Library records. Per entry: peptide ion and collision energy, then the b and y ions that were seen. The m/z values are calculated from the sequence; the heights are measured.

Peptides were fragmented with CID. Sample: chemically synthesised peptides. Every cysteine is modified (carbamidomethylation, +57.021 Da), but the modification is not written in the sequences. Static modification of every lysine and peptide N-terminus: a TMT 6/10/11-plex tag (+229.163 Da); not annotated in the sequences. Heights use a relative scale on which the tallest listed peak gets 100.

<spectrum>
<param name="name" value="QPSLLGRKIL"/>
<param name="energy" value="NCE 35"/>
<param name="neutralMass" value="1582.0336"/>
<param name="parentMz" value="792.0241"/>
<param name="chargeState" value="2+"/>
<mass>358.229 455.282 464.829 491.306 521.371 542.314 564.887 602.444 613.413 655.398 669.935 726.477 758.545 768.482 815.566 825.503 928.651 981.604 1041.735 1128.767 1225.819</mass>
<I>43 2 3 3 2 5 2 12 26 16 28 100 7 13 11 3 7 5 2 2 99</I>
<annotation>"b1" "b2" "y6²⁺" "b7²⁺" "y7²⁺" "b3" "y8²⁺" "y3" "y9²⁺" "b4" "b8²⁺" "b9²⁺" "y4" "b5" "y5" "b6" "y6" "b7" "y7" "y8" "y9"</annotation>
</spectrum>

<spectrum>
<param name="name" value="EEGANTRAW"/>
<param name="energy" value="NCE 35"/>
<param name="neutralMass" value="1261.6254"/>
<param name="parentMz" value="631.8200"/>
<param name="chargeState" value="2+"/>
<mass>205.097 276.134 359.213 359.685 388.196 432.235 488.255 494.256 529.775 533.283 545.277 616.314 647.326 718.363 730.357 775.385 831.405 904.427 1058.543</mass>
<I>7 6 20 3 1 3 40 100 29 6 10 22 4 6 25 46 12 28 1</I>
<annotation>"y1" "y2" "b1" "y6²⁺" "y7²⁺" "y3" "b2" "b7²⁺" "b8²⁺" "y4" "b3" "b4" "y5" "y6" "b5" "y7" "b6" "y8" "b8"</annotation>
</spectrum>

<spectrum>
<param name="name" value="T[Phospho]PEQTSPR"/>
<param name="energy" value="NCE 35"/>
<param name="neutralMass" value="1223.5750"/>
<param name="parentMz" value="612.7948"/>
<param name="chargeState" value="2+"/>
<mass>175.119 272.172 359.204 411.184 460.251 588.310 637.280 765.338 814.405 953.418 1050.471</mass>
<I>2 5 4 56 5 13 8 4 100 8 1</I>
<annotation>"y1" "y2" "y3" "b1" "y4" "y5" "b3" "b4" "y7" "b6" "b7"</annotation>
</spectrum>

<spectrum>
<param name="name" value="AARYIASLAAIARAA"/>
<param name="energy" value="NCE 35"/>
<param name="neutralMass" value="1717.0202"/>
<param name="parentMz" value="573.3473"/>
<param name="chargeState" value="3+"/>
<mass>264.676 301.207 317.193 346.208 372.244 388.230 402.750 438.269 457.775 481.785 501.314 514.317 528.346 538.327 595.848 609.364 643.389 665.906 673.899 701.424 709.417 756.473 779.475 804.493 843.505 875.530 914.542 962.562 1027.626 1075.646 1190.689 1217.720</mass>
<I>15 2 4 2 4 21 4 11 2 26 26 9 21 55 4 100 47 51 26 30 9 15 2 2 15 2 11 4 4 4 4 2</I>
<annotation>"b3²⁺" "b1" "y3" "b4²⁺" "b2" "y4" "b5²⁺" "b6²⁺" "y10²⁺" "b7²⁺" "y5" "y11²⁺" "b3" "b8²⁺" "y12²⁺" "b10²⁺" "y7" "b11²⁺" "y13²⁺" "b12²⁺" "y14²⁺" "y8" "b13²⁺" "b5" "y9" "b6" "y10" "b7" "y11" "b8" "y12" "b10"</annotation>
</spectrum>

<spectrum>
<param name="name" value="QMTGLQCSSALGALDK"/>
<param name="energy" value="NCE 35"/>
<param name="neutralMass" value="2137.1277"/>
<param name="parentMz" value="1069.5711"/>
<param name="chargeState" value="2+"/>
<mass>358.229 376.276 489.269 491.303 502.303 590.317 604.387 625.834 647.338 675.424 689.864 732.445 746.406 760.422 774.916 825.440 845.529 888.481 890.960 916.567 1003.599 1048.512 1090.631 1135.544 1222.576 1250.661 1293.613 1378.720 1406.697 1463.718 1491.804 1534.755 1548.825 1647.840 1649.873 1762.867 1780.913</mass>
<I>15 100 27 20 2 22 22 2 29 22 5 63 7 44 15 7 37 56 12 32 46 27 24 17 22 37 29 27 41 17 10 17 29 10 29 78 27</I>
<annotation>"b1" "y1" "b2" "y2" "y8²⁺" "b3" "y3" "y10²⁺" "b4" "y4" "y11²⁺" "y5" "y12²⁺" "b5" "y13²⁺" "y14²⁺" "y6" "b6" "y15²⁺" "y7" "y8" "b7" "y9" "b8" "b9" "y10" "b10" "y11" "b11" "b12" "y12" "b13" "y13" "b14" "y14" "b15" "y15"</annotation>
</spectrum>

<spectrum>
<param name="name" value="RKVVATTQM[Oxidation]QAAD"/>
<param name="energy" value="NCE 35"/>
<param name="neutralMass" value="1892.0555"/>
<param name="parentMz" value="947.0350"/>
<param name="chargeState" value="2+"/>
<mass>809.479 842.598 844.998 880.516 1012.703</mass>
<I>43 14 57 100 14</I>
<annotation>"b10²⁺" "b3" "b11²⁺" "b12²⁺" "b5"</annotation>
</spectrum>

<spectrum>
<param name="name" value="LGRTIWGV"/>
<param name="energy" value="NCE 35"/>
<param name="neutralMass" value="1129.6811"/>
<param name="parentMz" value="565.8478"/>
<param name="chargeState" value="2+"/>
<mass>175.108 329.216 343.254 361.187 366.214 385.758 394.724 400.276 474.271 478.798 507.308 556.377 657.424 731.420 770.509 788.441 956.588 1013.609</mass>
<I>3 13 11 13 1 15 3 8 3 44 100 77 4 3 20 27 11 3</I>
<annotation>"y2" "b4²⁺" "b1" "y3" "y6²⁺" "b5²⁺" "y7²⁺" "b2" "y4" "b6²⁺" "b7²⁺" "b3" "b4" "y6" "b5" "y7" "b6" "b7"</annotation>
</spectrum>

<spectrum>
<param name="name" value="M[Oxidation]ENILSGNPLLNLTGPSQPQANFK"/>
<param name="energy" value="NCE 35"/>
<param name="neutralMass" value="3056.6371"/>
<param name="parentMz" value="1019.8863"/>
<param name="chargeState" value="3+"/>
<mass>376.276 377.206 467.271 506.248 523.344 531.301 620.291 623.343 637.387 651.854 702.378 708.424 733.375 758.920 815.941 836.483 846.459 872.483 929.025 933.536 977.552 990.513 1061.594 1104.556 1106.600 1148.626 1163.142 1245.679 1276.705 1302.700 1314.693 1403.748 1427.777 1516.832 1541.819 1630.875 1654.904 1755.951 1812.973</mass>
<I>14 5 21 1 8 2 3 25 10 23 13 9 9 7 11 4 16 6 1 100 14 19 9 19 14 2 5 21 4 21 5 10 12 1 5 3 4 8 8</I>
<annotation>"y1" "b1" "y6²⁺" "b2" "y2" "y7²⁺" "b3" "y9²⁺" "y3" "y10²⁺" "y11²⁺" "y4" "b4" "y12²⁺" "y13²⁺" "y5" "b5" "y14²⁺" "y15²⁺" "y6" "y16²⁺" "b7" "y7" "b8" "y19²⁺" "y8" "y20²⁺" "y9" "y22²⁺" "y10" "b10" "y11" "b11" "y12" "b12" "y13" "b13" "b14" "b15"</annotation>
</spectrum>